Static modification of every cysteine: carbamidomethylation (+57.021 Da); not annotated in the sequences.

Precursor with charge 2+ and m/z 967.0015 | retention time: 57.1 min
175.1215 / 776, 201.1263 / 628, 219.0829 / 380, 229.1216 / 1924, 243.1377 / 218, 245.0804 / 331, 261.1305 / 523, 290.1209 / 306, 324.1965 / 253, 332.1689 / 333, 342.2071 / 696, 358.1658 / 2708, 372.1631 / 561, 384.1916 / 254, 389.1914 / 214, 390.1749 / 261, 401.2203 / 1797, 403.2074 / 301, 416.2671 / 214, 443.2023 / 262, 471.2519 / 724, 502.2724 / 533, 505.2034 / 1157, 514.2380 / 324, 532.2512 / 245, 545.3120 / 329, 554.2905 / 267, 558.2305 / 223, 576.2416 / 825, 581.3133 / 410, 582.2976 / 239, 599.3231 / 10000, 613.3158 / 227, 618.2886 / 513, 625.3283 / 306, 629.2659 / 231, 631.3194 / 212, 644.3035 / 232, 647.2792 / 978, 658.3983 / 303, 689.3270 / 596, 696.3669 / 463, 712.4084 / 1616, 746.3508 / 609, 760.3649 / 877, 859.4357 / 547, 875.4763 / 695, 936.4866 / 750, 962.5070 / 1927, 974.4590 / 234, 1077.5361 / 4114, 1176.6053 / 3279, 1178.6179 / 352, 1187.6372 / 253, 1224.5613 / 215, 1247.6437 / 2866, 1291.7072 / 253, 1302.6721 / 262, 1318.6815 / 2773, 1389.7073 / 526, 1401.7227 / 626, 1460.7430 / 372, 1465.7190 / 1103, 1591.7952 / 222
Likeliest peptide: EVIMASDTDEALLEQLR (confidence 0.90)
Precursor mass error: +19.4 ppm; Explained intensity: 14%; Backbone bonds with an ion: 10 of 16; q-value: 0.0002; Protein match: DNA mismatch repair protein MutS (mutS, A0A1D2LYB1); Position in protein: 172-188; Protein's organism: Brochothrix thermosphacta; Observed mass: 1931.988 Da; Order not shown by the fragments: E1-V2, T8-L12, Q15-L16
Peak annotations: y1 at 175.1215, a2 at 201.1263, b2 at 229.1216, b3-18 at 324.1965, b3 at 342.2071, y3 at 416.2671, y4 at 545.3120, b6-18 at 613.3158, b6 at 631.3194, y5 at 658.3983, b7 at 746.3508, y10 at 1187.6372, y11 at 1302.6721, y12 at 1389.7073, y13 at 1460.7430, y14 at 1591.7952

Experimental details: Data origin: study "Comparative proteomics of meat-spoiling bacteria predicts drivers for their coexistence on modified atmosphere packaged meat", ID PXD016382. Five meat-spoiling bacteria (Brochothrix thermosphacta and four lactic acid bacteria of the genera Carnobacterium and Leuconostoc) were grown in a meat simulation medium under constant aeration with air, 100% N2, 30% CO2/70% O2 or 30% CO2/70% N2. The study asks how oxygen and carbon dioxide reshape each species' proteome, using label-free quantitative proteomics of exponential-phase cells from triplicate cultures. Protease: trypsin. Instrument = Q Exactive HF-X; fragmentation = HCD.